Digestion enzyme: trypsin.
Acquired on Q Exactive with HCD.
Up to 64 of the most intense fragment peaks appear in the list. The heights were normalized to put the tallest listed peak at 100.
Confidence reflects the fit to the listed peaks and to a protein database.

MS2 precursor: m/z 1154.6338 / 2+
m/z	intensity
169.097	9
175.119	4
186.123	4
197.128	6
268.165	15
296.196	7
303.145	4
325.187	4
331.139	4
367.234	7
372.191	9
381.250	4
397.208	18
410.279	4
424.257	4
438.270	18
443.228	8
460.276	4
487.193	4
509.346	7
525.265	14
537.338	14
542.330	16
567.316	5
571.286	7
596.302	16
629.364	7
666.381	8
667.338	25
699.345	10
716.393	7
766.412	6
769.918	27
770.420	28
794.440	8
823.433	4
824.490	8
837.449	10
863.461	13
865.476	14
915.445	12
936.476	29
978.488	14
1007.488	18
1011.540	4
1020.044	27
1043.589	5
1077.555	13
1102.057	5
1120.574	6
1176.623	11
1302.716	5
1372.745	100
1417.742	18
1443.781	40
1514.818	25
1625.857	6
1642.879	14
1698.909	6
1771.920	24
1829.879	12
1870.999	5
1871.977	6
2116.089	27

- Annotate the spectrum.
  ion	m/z
y5	542.330
y6	629.364
y7	716.393
y8	863.461
y9	978.488
y10	1077.555
y11	1176.623
y13	1372.745
y14	1443.781
y15	1514.818
y16	1642.879
y17	1771.920
y18	1870.999
y20 2+	1020.044
b4	367.234
b5	438.270
b6	537.338
b7	666.381
b8	794.440
b9	865.476
y16-NH3	1625.857
a6	509.346
PA internal	169.097
VP internal	197.128
VPA internal	268.165
PVV internal	296.196
PNI internal	325.187
PAVE internal	397.208
PAVEQ internal	525.265
PAVEQA internal	596.302

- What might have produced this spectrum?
  LGVPAVEQAAPVVVDFSSPNIAK [99%]

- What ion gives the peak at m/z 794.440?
  Peak at m/z 794.440, assigned b8: the first 8 residues (LGVPAVEQ), charge 1+.

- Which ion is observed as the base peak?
  The annotation at m/z 1372.745 is y13, which stands for the last 13 residues (PVVVDFSSPNIAK), charge 1+.